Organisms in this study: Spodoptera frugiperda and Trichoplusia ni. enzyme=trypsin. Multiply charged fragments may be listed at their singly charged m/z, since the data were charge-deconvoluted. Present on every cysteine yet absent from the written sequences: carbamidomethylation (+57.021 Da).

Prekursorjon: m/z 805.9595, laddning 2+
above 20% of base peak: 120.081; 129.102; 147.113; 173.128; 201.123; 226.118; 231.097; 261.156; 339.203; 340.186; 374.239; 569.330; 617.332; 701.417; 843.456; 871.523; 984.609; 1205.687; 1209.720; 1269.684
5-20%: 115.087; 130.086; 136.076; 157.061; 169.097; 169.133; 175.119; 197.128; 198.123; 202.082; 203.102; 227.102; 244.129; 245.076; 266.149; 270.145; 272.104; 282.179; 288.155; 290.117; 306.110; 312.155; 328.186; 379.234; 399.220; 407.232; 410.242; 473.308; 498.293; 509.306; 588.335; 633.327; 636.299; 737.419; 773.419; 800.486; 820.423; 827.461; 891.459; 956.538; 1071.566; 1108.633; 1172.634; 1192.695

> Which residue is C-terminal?
That is lysine (K).

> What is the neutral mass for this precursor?
The value is 1609.904 Da, the product of (m/z − 1.00728) and 2.

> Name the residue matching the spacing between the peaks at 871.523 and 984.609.
The two peaks differ by 113.086; this matches leucine or isoleucine (L/I), residue mass 113.084.

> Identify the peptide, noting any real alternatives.
1. SISNPQLAVIDVLNK (confident, 99%)

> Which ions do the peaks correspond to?
y1-H2O 129.10, y1-NH3 130.09, y1 147.11, a2 173.13, b2 201.12, y2-NH3 244.13, y2 261.16, b3-H2O 270.15, b3 288.16, int VID 328.19, int PQL 339.20, y3 374.24, int PQLA 410.24, y4 473.31, int PQLAV 509.31, y5 588.34, y6 701.42, y7 800.49, y8 871.52, y9 984.61, y11-NH3 1192.70, y11 1209.72